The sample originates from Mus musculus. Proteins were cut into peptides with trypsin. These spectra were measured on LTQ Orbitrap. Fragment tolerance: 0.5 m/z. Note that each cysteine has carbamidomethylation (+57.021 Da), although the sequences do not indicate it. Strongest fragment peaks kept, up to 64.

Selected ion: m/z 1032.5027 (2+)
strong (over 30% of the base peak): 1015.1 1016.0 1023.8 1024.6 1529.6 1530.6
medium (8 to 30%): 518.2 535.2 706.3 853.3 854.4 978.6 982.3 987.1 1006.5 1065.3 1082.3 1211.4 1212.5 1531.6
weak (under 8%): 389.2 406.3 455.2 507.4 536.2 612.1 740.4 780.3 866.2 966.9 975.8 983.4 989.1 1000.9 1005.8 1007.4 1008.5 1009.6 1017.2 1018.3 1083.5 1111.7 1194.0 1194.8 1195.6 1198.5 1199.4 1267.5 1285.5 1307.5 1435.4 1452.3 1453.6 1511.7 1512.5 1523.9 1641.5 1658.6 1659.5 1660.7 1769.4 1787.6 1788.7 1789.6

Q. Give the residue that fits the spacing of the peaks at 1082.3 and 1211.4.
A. The separation is 129.1, consistent with glutamate (E) at residue mass 129.0.

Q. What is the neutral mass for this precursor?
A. 2062.991 Da, from (m/z − 1.00728) × 2.

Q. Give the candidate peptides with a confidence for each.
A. NR(+6)EEPFSSEEIQACLSR(+6)
Estimated probability: 99%
Runners-up: none

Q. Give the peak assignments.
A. b4-NH3 = 518.2, b4 = 535.2, b4 iso1 = 536.2, y5 = 612.1, y6 = 740.4, y7 = 853.3, y7 iso1 = 854.4, b7 = 866.2, y8 = 982.3, y8 iso1 = 983.4, precursor-H2O²⁺ = 1023.8, b9-NH3 = 1065.3, b9 = 1082.3, b9 iso1 = 1083.5, y10 = 1198.5, y10 iso1 = 1199.4, b10 = 1211.4, b10 iso1 = 1212.5, y11-H2O = 1267.5, y11 = 1285.5, b11-NH3 = 1307.5, b12-NH3 = 1435.4, y13-H2O = 1511.7, y13-NH3 = 1512.5, y13 = 1529.6, y13 iso1 = 1530.6, y14-NH3 = 1641.5, y14 = 1658.6, y14 iso1 = 1659.5, y15 = 1787.6, y15 iso1 = 1788.7

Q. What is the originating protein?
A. DNA replication licensing factor MCM3 (Mcm3, P25206), residues 779 to 795.